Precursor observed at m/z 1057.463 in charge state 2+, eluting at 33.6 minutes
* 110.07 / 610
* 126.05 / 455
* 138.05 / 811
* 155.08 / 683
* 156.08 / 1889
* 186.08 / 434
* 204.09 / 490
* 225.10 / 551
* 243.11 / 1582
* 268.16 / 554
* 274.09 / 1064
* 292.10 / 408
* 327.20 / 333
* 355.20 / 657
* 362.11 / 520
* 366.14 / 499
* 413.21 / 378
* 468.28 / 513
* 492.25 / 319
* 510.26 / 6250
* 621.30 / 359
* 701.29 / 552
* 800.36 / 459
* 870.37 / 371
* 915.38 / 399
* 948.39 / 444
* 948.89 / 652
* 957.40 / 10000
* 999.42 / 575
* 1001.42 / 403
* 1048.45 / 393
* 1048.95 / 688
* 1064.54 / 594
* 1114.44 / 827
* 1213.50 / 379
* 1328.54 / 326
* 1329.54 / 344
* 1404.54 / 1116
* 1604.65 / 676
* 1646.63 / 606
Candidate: LSPGLGC[Carbamidomethyl]TDVDEC[Carbamidomethyl]AEPGLSH - firm, 99%
Modifications: carbamidomethylation on C7 and carbamidomethylation on C13
Chemical formula: C86H136N24O34S2
Share of listed intensity explained: 79%
Protein's organism: Homo sapiens
Measured neutral mass: 2112.911 Da
Residues the ladder does not order: L1-S2, P3-G4, G6-T8, C13-E15, G17-L18
Peak annotations: [(957.40, "y18(2+)"), (510.26, "y5"), (156.08, "y1"), (243.11, "y2"), (1114.44, "y10"), (1048.95, "parent-NH3(2+)"), (155.08, "int PG"), (1604.65, "b15"), (355.20, "b4"), (948.89, "y18-H2O(2+) isotope"), (110.07, "imm H"), (1646.63, "y15"), (999.42, "y9"), (268.16, "int PGL"), (225.10, "y2-H2O"), (468.28, "b5"), (948.39, "y18-H2O(2+)"), (1048.45, "parent-H2O(2+)"), (1213.50, "y11"), (413.21, "y4"), (870.37, "y8"), (621.30, "y6-H2O"), (1329.54, "y12 isotope"), (327.20, "a4"), (1328.54, "y12"), (492.25, "y5-H2O")]

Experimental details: The material is from Homo sapiens. Recorded for this sample: material: urine. Fragmentation was carried out by HCD.